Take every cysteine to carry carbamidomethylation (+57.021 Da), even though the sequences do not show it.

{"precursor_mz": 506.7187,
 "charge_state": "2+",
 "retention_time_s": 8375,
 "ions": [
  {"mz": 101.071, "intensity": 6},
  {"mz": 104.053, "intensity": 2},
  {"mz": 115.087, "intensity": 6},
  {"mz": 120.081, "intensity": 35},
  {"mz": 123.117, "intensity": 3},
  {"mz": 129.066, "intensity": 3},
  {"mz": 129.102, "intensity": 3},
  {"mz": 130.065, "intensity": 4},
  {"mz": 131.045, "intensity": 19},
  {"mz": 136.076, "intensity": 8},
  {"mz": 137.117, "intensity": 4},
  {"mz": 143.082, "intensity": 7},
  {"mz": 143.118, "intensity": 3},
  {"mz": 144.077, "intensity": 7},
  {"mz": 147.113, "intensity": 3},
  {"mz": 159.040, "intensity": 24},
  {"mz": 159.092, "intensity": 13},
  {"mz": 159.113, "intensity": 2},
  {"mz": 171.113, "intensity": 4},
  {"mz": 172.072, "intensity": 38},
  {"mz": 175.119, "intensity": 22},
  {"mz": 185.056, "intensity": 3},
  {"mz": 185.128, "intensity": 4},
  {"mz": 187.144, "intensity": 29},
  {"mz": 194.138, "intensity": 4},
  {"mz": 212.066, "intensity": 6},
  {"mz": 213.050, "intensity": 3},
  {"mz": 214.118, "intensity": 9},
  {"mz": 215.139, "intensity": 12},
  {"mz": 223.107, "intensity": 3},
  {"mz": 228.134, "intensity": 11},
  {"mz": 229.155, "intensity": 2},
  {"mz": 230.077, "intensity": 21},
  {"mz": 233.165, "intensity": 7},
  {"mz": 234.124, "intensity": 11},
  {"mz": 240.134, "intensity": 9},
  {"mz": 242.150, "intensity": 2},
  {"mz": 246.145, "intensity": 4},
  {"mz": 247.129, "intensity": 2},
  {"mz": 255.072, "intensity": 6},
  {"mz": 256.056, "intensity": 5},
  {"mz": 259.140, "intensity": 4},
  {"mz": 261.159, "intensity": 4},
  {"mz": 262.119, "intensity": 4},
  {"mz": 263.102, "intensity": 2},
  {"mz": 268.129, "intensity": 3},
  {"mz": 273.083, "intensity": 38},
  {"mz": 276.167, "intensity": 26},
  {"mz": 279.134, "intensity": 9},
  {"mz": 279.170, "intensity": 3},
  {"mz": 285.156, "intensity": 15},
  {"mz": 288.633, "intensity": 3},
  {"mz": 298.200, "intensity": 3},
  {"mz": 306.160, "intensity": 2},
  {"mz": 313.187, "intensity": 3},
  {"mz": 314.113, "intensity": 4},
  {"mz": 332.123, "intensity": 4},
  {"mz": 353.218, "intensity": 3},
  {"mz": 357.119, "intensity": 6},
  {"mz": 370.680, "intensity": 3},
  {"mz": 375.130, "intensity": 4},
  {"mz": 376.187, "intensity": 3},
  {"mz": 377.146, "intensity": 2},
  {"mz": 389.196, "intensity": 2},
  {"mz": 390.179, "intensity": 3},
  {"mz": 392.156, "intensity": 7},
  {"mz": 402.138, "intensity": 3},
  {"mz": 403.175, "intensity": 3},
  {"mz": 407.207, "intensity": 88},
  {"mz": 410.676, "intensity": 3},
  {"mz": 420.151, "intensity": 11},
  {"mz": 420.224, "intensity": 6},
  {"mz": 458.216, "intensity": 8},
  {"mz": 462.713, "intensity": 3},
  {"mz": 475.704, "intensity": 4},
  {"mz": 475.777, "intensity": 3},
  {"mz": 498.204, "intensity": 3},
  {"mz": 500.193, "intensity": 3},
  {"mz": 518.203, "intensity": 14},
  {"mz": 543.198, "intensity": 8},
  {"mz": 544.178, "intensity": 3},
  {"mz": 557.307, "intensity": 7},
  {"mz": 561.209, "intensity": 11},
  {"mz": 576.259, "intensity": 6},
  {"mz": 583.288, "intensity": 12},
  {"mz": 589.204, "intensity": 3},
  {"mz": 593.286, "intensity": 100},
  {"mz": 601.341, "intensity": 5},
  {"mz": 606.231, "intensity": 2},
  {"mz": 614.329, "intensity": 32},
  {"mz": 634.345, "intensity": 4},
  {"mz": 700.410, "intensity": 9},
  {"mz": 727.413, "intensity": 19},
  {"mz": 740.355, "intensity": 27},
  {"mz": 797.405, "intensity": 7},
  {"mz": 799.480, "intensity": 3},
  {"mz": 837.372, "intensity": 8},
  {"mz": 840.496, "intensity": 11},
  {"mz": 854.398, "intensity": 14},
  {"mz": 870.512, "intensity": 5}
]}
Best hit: (+43.01)-DNFWMTR
Certainty: 99%
Molecular formula: C44H61N13O13S
Mass error: -0.4 ppm
Bonds covered: 6 of 6
Protein's organism: Homo sapiens
Observed mass: 1011.423 Da
Residues whose order the peaks leave open: none
Interpreted peaks: 104.05 [imm. M], 120.08 [imm. F], 131.05 [a1], 159.04 [b1], 159.09 [imm. W], 175.12 [y1], 234.12 [int(NF-CO)], 255.07 [b2-H2O], 256.06 [b2-NH3], 259.14 [y2-NH3], 262.12 [int(NF)], 273.08 [b2], 276.17 [y2], 288.63 [y4-NH3(2+)], 370.68 [y5(2+)], 389.20 [y3-H2O], 390.18 [y3-NH3], 392.16 [a3], 402.14 [b3-H2O], 407.21 [y3], 420.15 [b3], 498.20 [precursor-NH3(2+)], 576.26 [y4-NH3], 589.20 [b4-NH3], 593.29 [y4], 606.23 [b4], 740.36 [y5], 837.37 [y6-NH3], 854.40 [y6]

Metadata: Derived from Homo sapiens. The sample: material: cells; strain: 143B.TK- and its rho0 derivative (mixed); method: SILAC labelling, Q Exactive; silac mix: rho0 cells versus parental 143B.TK- cells. Enzyme used for proteolysis: trypsin. Method used for fragmentation: HCD.